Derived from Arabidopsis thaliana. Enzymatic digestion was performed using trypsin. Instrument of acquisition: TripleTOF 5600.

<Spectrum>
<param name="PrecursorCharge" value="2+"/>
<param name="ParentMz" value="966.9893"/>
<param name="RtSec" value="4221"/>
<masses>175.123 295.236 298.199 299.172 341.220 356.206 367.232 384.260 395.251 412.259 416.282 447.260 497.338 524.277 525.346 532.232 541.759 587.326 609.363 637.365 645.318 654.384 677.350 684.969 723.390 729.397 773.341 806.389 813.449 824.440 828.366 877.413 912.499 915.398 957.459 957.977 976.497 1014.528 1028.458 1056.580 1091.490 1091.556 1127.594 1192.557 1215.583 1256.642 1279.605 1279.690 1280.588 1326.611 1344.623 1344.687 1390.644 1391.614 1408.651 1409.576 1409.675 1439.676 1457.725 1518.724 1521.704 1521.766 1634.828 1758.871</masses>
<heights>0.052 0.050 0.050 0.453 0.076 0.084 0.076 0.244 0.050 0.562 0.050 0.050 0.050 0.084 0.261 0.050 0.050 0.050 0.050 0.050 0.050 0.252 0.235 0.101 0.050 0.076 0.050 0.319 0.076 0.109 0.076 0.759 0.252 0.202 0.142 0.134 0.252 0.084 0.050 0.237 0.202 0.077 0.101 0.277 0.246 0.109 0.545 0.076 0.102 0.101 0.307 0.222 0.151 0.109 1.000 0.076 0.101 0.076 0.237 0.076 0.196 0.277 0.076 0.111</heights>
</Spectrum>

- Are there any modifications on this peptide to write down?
  Yes. Present: oxidation on M14.

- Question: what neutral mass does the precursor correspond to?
  1931.964 Da, which is the difference m/z − 1.00728 multiplied by 2.

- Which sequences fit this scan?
  IANLIESTDVAENM[Oxidation]GALR
Match probability: 99%

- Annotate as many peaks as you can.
  * 175.12 = y1
* 299.17 = b3
* 341.22 = int NLI
* 384.26 = a4
* 412.26 = b4
* 525.35 = b5
* 637.37 = b6-NH3
* 654.38 = b6
* 677.35 = y6
* 723.39 = b7-H2O
* 806.39 = y7
* 824.44 = b8-H2O
* 877.41 = y8
* 912.50 = y9-CH4SO
* 957.98 = prec-H2O++
* 976.50 = y9
* 1056.58 = b10
* 1127.59 = b11
* 1192.56 = y11
* 1256.64 = b12
* 1279.61 = y12
* 1390.64 = y13-H2O
* 1391.61 = y13-NH3
* 1408.65 = y13
* 1457.73 = y14-CH4SO
* 1521.70 = y14
* 1634.83 = y15
* 1758.87 = b17

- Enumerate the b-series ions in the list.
  b3, b4, b5, b6, b10, b11, b12 and b17.